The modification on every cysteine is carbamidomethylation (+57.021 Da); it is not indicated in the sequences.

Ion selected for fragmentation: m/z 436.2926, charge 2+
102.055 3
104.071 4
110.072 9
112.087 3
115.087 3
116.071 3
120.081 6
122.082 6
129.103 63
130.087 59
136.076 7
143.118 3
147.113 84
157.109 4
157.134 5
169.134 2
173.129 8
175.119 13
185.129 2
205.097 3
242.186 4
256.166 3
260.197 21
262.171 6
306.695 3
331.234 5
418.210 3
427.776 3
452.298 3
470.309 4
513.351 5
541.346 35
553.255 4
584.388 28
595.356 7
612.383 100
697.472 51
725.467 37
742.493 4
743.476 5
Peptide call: RVLTAALK (confident, 98%)
PTMs: none | Mass error: +6.4 ppm | Intensity explained: 86% | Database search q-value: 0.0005 | Neutral mass: 870.571 Da
Fragment ions:
- 612.383: b6
- 147.113: y1
- 129.103: y1-H2O
- 130.087: y1-NH3
- 697.472: a7
- 725.467: b7
- 541.346: b5
- 584.388: a6
- 260.197: y2
- 595.356: b6-NH3
- 262.171: b5-H2O++
- 513.351: a5
- 157.134: AL-CO internal
- 331.234: y3
- 470.309: b4
- 242.186: y2-H2O
- 427.776: prec-NH3++
- 112.087: imm(R-NH3)
- 306.695: b6++
- 256.166: AAL internal
- 452.298: b4-H2O
- 185.129: AL internal

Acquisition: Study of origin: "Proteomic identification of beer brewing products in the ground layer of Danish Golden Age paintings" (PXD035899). The sample: material: painting ground layer (canvas). Proteins were proteolysed with trypsin. MS/MS on Q Exactive HF, fragmentation by HCD.